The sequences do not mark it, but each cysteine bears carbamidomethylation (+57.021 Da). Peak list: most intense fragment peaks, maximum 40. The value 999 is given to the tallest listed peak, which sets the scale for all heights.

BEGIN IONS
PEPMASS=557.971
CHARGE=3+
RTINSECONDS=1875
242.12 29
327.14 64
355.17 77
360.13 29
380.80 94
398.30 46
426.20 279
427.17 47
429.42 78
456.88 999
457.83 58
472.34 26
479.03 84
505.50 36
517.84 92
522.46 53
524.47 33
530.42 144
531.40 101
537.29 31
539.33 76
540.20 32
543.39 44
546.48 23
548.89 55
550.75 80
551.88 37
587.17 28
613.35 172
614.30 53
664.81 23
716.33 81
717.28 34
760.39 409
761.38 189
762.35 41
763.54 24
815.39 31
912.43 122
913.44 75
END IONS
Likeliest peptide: RIETLFPVEDPDLK
Estimated probability: 99%
PTMs: none
Chemical formula: C76H122N18O24
Matched intensity: 65%
Bonds covered: 6 of 13
Organism: Eubacterium limosum
Neutral mass: 1670.891 Da
Annotation: 472.34 [y(4)], 716.33 [y(6)], 815.39 [y(7)], 912.43 [y(8)], 456.88 [y(8)^2], 530.42 [y(9)^2], 613.35 [b(5)], 760.39 [b(6)], 380.80 [b(6)^2], 429.42 [b(7)^2], 479.03 [b(8)^2], 543.39 [b(9)^2], 614.30 [b(5)+i], 717.28 [y(6)+i], 761.38 [b(6)+i], 913.44 [y(8)+i]

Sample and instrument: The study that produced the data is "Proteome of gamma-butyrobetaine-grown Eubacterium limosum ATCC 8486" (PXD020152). The sample analysed here came from Eubacterium limosum. Sample conditions: strain: ATCC 8486; genome: CP019962.1; material: cells; treatment: gamma-butyrobetaine as growth substrate; dose: 50 mM; medium: defined anaerobic low salt medium. Enzyme: trypsin. Source instrument: Orbitrap Fusion. Fragment tolerance: 0.5 m/z.